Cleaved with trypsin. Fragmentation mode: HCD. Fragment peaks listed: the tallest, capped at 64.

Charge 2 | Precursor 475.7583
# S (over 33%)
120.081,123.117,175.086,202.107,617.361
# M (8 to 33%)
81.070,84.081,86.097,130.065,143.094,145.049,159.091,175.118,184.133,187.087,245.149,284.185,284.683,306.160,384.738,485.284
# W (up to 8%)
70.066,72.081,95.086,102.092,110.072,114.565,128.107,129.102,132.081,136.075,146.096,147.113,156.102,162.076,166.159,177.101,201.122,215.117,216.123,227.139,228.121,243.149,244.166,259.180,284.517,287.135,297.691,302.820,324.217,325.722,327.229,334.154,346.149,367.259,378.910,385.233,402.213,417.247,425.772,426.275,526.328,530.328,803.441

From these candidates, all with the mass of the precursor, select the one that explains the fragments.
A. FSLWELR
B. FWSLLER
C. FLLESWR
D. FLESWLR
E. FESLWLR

B, sequence FWSLLER. Matched b and y ions stand at 3 for A, 6 for B, 2 for C, 2 for D and 2 for E.

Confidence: confident, 99%
Peaks accounted for: 86.097 = imm L/I, 120.081 = imm F, 159.091 = imm W, 175.118 = y1, 287.135 = y2-NH3, 306.160 = a2, 334.154 = b2, 417.247 = y3, 530.328 = y4, 617.361 = y5, 803.441 = y6